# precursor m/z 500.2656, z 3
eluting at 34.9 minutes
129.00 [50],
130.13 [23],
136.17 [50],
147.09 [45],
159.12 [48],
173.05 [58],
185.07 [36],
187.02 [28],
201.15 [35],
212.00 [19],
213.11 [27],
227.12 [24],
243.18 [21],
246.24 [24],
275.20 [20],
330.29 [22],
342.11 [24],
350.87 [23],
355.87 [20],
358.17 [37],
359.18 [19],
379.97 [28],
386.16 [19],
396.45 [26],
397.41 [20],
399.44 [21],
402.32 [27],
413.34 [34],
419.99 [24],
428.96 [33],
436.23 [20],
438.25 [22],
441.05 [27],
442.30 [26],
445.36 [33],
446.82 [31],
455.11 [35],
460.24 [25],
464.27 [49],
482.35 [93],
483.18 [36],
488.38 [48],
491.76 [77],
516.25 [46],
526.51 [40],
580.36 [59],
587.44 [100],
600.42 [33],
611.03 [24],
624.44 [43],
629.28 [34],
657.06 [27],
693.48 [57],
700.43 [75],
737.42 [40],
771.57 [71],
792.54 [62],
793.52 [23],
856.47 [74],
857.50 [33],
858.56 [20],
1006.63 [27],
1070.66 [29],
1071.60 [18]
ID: VSLEDVYLGTM[Oxidation]KK (confidence 99%)
Chemical formula: C66H111N15O22S; Monoisotopic mass: 1497.7749 Da; Cleavages seen: 10 of 12; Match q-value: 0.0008; Observed mass: 1497.775 Da
Peaks accounted for: imm. Y (136.17), y1 (147.09), a2 (159.12), b2 (187.02), y3²⁺ (212.00), y2 (275.20), y7-H2O²⁺ (419.99), y7²⁺ (428.96), b8²⁺ (460.24), y5 (580.36), y10²⁺ (600.42), y11²⁺ (657.06), y6 (693.48), y12²⁺ (700.43), y7 (856.47), y7+i (857.50), y9 (1070.66), y9+i (1071.60)

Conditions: Derived from Arabidopsis thaliana. Sample conditions: treatment: mock; material: cotyledons (VISUAL assay); time: 30 min treatment; extract: anti-GFP immunoprecipitate, MAKR5 gel band 60-100 kDa. The proteins were cleaved with trypsin. Run on Orbitrap Fusion. Fragments were measured at unit resolution, so match them within 0.5 m/z.